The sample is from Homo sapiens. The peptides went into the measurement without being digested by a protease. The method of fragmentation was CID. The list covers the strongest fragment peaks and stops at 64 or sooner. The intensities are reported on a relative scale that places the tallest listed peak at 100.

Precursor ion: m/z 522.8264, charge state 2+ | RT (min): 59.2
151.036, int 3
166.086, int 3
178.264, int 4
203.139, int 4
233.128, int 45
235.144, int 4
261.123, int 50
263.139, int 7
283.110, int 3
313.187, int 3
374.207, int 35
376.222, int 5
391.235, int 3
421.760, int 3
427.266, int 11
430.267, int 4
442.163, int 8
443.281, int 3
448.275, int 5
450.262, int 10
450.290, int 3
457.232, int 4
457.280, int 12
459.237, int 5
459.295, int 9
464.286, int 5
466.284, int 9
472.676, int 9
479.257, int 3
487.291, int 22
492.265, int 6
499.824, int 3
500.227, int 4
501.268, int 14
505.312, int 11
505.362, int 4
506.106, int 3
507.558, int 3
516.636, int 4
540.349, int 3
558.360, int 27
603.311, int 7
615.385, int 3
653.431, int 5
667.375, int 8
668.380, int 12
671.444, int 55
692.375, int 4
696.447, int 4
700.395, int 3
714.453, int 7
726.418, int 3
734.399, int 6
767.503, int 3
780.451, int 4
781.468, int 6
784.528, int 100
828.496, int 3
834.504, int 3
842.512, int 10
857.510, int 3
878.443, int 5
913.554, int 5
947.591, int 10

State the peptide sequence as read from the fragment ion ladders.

Neutral precursor mass: 1043.638 Da, from m/z 522.8264 at charge 2+.

For the y series, read from the C-terminus and start from water plus a proton (19.018):
y2 203.139: +184.121 = a gap (could be A + L/I, in either order)
y4 430.267: +227.128 = a gap (could be A + R, or L/I + N, or Q + V, in either order)
y5 558.360: +128.093 = K
y6 671.444: +113.084 = L/I
y7 784.528: +113.084 = L/I
y8 947.591: +163.063 = Y
Remainder from the last y ion to MH+: 97.05 = P

Starting from a proton (1.007), the b series reads from the N-terminus:
b2 261.123: +260.116 = a gap (could be L/I + M(+15.99), or P + Y, in either order)
b3 374.207: +113.084 = L/I
b4 487.291: +113.084 = L/I
b5 615.385: +128.094 = K
b6 714.453: +99.068 = V
b7 842.512: +128.059 = Q
b8 913.554: +71.042 = A
Difference between MH+ less water and the last b ion: 113.08 = L/I

The match is PYLIKVQAL (calculated mass 1043.638 Da). The steps do not tell L from I, so the letters chosen there are not shown by the ladders.

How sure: almost certain
Fragment ions: 784.528 (y7), 671.444 (y6), 261.123 (b2), 233.128 (a2), 374.207 (b3), 558.360 (y5), 487.291 (b4), 457.280 (b8^2+), 427.266 (internal KVQA), 842.512 (b7), 947.591 (y8), 459.295 (a4), 714.453 (b6), 448.275 (b8-H2O^2+), 913.554 (b8), 430.267 (y4), 696.447 (b6-H2O), 203.139 (y2), 615.385 (b5), 767.503 (y7-NH3), 313.187 (y3-H2O), 421.760 (b7^2+)